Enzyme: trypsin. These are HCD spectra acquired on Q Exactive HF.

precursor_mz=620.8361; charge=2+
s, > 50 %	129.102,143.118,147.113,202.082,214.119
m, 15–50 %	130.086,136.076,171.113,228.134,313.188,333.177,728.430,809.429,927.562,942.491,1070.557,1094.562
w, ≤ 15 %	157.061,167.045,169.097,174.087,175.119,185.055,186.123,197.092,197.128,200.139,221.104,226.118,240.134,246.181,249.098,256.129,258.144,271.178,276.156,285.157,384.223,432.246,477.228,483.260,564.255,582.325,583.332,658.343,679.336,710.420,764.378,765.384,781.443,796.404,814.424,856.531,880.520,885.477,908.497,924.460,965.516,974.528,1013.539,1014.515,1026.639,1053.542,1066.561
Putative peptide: GLGAGARPEVGEK (very strong)
Modified residues: none
Share of listed intensity explained: 55%
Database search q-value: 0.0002
Neutral mass: 1239.658 Da
Annotation: 129.10 = y1-H2O, 130.09 = y1-NH3, 143.12 = a2, 147.11 = y1, 171.11 = b2, 200.14 = a3, 228.13 = b3, 258.14 = y2-H2O, 276.16 = y2, 333.18 = y3, 432.25 = y4, 483.26 = b11²⁺, 583.33 = b7, 658.34 = y6, 809.43 = b9, 885.48 = y8, 908.50 = b10, 965.52 = b11, 1013.54 = y10, 1053.54 = y11-NH3, 1066.56 = a12, 1070.56 = y11, 1094.56 = b12